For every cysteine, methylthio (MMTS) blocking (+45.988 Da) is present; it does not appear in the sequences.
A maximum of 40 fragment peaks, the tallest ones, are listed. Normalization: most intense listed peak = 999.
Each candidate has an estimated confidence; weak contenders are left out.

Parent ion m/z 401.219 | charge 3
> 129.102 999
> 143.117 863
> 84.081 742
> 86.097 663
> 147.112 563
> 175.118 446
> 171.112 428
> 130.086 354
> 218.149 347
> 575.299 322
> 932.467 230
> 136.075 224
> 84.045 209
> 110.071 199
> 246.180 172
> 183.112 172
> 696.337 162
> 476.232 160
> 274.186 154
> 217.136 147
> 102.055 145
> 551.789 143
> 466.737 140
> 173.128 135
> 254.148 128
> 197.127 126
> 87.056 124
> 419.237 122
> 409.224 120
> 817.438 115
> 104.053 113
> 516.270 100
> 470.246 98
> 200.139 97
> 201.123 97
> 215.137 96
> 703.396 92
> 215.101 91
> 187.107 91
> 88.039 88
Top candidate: VAVDNKVEEAK, 99%
PTMs: none
Calculated monoisotopic mass: 1200.6350 Da
Intensity explained: 68%
Source protein: Actin cytoskeleton-regulatory complex protein PAN1 (PAN1, P32521)
Organism: Saccharomyces cerevisiae
Observed mass: 1200.635 Da
Marked peaks:
> 129.102 999 [y1-H2O]
> 143.117 863 [a2]
> 84.081 742 [immonium K-NH3]
> 86.097 663 [unassigned]
> 147.112 563 [y1]
> 175.118 446 [unassigned]
> 171.112 428 [b2]
> 130.086 354 [y1-NH3]
> 218.149 347 [y2]
> 575.299 322 [y5]
> 932.467 230 [y8]
> 136.075 224 [unassigned]
> 84.045 209 [immonium E-H2O]
> 110.071 199 [unassigned]
> 246.180 172 [unassigned]
> 183.112 172 [unassigned]
> 696.337 162 [unassigned]
> 476.232 160 [y4]
> 274.186 154 [unassigned]
> 217.136 147 [unassigned]
> 102.055 145 [immonium E]
> 551.789 143 [y10 2+]
> 466.737 140 [y8 2+]
> 173.128 135 [unassigned]
> 254.148 128 [unassigned]
> 197.127 126 [unassigned]
> 87.056 124 [immonium N]
> 419.237 122 [unassigned]
> 409.224 120 [y7 2+]
> 817.438 115 [y7]
> 104.053 113 [unassigned]
> 516.270 100 [y9 2+]
> 470.246 98 [unassigned]
> 200.139 97 [y2-H2O]
> 201.123 97 [y2-NH3]
> 215.137 96 [unassigned]
> 703.396 92 [y6]
> 215.101 91 [internal-VD]
> 187.107 91 [internal-VD-CO]
> 88.039 88 [immonium D]

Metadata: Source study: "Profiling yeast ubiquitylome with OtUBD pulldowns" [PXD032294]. This one is from Saccharomyces cerevisiae. Recorded for this sample: material: whole cell lysate, affinity pulldown eluate; medium: YPD; time: mid-exponential phase. Digestion: trypsin. The measurements were made on Q Exactive.